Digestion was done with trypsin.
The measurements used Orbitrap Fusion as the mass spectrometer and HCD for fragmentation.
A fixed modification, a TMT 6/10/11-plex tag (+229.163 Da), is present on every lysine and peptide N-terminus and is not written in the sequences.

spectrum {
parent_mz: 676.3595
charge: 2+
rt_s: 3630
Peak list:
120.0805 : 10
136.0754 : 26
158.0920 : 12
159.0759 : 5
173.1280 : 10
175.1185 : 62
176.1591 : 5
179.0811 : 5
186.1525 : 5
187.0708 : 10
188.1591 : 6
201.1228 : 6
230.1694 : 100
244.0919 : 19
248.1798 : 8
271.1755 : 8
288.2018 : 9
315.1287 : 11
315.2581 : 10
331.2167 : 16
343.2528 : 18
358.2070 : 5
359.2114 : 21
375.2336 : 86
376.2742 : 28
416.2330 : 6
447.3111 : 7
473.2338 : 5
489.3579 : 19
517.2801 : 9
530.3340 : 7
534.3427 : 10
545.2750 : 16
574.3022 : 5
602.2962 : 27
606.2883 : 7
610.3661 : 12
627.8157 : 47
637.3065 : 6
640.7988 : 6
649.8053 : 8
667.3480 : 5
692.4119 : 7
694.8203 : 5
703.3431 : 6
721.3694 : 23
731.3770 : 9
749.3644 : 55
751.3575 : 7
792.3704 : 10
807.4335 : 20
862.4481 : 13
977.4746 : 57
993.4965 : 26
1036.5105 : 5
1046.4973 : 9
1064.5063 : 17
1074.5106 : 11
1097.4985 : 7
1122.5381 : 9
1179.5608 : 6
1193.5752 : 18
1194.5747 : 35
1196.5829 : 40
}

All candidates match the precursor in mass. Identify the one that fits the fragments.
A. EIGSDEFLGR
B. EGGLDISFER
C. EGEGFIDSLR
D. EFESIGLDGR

C, peptide EGEGFIDSLR. Count the b and y ions that match: 4 for A, 4 for B, 13 for C and 4 for D.

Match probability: 90%
Assignments:
ion	m/z
F immonium	120.0805
y1-NH3	158.0920
internal GE-CO	159.0759
internal SL-CO	173.1280
y1	175.1185
internal GE	187.0708
internal SL	201.1228
cleaved tag	230.1694
internal GEG	244.0919
y2-NH3	271.1755
y2	288.2018
a1	331.2167
y3-NH3	358.2070
b1	359.2114
y3	375.2336
b2	416.2330
y4-NH3	473.2338
a3	517.2801
b3	545.2750
a4	574.3022
b4	602.2962
p-H2O 2+	667.3480
a5	721.3694
b5	749.3644
y7	807.4335
b6	862.4481
b7	977.4746
y9	993.4965
a8	1036.5105
b8-H2O	1046.4973
b8	1064.5063